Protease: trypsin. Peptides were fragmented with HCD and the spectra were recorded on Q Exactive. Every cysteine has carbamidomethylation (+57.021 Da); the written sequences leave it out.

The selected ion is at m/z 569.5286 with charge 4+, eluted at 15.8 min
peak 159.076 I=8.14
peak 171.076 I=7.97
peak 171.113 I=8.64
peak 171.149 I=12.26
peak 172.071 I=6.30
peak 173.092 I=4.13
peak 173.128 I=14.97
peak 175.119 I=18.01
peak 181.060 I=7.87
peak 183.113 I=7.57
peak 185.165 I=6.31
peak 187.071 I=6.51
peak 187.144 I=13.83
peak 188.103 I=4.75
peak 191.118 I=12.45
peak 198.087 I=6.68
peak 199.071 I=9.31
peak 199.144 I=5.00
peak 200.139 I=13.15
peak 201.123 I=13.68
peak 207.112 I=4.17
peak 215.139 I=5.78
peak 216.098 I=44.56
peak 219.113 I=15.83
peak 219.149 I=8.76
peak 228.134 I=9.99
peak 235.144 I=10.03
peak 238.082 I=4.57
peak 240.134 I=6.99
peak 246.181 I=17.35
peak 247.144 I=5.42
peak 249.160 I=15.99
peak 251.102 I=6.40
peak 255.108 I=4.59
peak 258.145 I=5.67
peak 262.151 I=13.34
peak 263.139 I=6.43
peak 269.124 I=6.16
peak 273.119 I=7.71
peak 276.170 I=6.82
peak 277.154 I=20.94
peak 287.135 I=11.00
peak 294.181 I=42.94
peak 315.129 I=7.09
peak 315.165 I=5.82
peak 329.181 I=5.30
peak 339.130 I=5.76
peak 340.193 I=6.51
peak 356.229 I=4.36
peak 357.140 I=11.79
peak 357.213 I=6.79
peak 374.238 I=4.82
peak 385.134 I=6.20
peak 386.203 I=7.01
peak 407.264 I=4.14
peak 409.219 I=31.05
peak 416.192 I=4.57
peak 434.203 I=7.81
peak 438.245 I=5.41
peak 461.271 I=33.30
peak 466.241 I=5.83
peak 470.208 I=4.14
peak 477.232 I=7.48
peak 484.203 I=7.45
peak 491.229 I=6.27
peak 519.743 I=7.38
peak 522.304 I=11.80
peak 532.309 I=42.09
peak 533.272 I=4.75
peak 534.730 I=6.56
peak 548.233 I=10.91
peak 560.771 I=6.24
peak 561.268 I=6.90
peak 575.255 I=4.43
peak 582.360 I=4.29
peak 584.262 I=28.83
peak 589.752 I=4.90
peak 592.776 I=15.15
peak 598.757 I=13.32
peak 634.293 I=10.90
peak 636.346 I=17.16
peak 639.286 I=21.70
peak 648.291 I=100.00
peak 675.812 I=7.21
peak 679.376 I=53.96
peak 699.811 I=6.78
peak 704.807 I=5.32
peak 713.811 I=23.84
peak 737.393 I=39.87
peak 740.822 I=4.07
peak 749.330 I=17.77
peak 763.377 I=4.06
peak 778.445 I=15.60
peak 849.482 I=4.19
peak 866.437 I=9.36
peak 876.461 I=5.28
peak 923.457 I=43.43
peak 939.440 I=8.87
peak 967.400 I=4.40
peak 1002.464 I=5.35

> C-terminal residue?
Lysine (K).

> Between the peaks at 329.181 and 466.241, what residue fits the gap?
The interval measures 137.060 and matches histidine (H), residue mass 137.059.

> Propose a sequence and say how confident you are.
VTGAHTYGGHGEQMAVFASQVK
Probability correct: 99%
Alternative assignments: none

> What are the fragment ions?
246.18  y2
374.24  y3
461.27  y4
532.31  y5
679.38  y6
340.19  y6++
778.45  y7
849.48  y8
201.12  b2
258.15  b3
329.18  b4
466.24  b5
491.23  b10++
519.74  b11++
584.26  b12++
648.29  b13++
713.81  b14++
749.33  b15++
356.23  y3-H2O
357.21  y3-NH3
183.11  b2-H2O
240.13  b3-H2O
575.26  b12-H2O++
639.29  b13-H2O++
704.81  b14-H2O++
740.82  b15-NH3++
173.13  a2
438.25  a5
269.12  int ASQ-H2O
287.14  int ASQ
315.13  int GEQ
315.17  int SQV
386.20  int ASQV
434.20  int FASQ

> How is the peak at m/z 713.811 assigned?
What appears at m/z 713.811 is b14++, namely the first 14 residues (VTGAHTYGGHGEQM), charge 2+.